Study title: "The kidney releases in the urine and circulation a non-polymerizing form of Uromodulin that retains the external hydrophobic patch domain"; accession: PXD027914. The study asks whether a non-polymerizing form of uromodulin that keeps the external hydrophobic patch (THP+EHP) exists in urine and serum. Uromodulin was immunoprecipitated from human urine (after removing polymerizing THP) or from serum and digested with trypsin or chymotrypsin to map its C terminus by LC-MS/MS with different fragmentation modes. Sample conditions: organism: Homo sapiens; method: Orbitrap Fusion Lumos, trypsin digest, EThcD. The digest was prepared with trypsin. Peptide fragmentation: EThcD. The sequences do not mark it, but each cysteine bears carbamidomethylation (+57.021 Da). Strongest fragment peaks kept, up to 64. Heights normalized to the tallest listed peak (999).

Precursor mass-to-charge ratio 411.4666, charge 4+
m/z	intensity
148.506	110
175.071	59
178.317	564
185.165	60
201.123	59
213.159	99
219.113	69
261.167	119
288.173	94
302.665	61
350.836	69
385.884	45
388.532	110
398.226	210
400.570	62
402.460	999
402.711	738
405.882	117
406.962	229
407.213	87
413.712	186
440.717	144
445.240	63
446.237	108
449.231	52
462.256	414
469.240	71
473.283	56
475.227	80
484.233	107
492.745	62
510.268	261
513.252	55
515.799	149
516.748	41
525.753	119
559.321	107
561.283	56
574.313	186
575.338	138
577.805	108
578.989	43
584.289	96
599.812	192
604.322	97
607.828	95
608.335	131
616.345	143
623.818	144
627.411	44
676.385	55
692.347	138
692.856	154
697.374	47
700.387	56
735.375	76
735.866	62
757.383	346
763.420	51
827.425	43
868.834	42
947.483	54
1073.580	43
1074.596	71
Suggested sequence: RSHDALEASTLSVEK [99%]
Elemental formula: C68H115N21O26
Precursor error: +3.1 ppm
Intensity explained: 45%
Cleavages seen: 13 of 14
Observed mass: 1641.837 Da
Peak annotations: 462.256 y4, 757.383 c14(2+), 406.962 parent-H2O(4+), 398.226 c3, 599.812 c11(2+), 574.313 y11(2+), 413.712 c7(2+), 692.856 c13(2+), 440.717 b8(2+), 623.818 z12(2+), 692.347 z13(2+), 575.338 y5, 261.167 c2, 525.753 b10-H2O(2+), 446.237 z4, 559.321 z5, 484.233 b9(2+), 584.289 c5, 288.173 y5(2+), 407.213 parent-H2O(4+) iso1, 475.227 b9-H2O(2+), 492.745 c9(2+), 735.866 z14(2+), 201.123 internal-LS, 676.385 y6, 513.252 c4, 947.483 z9, 449.231 c8(2+), 763.420 y7, 697.374 c6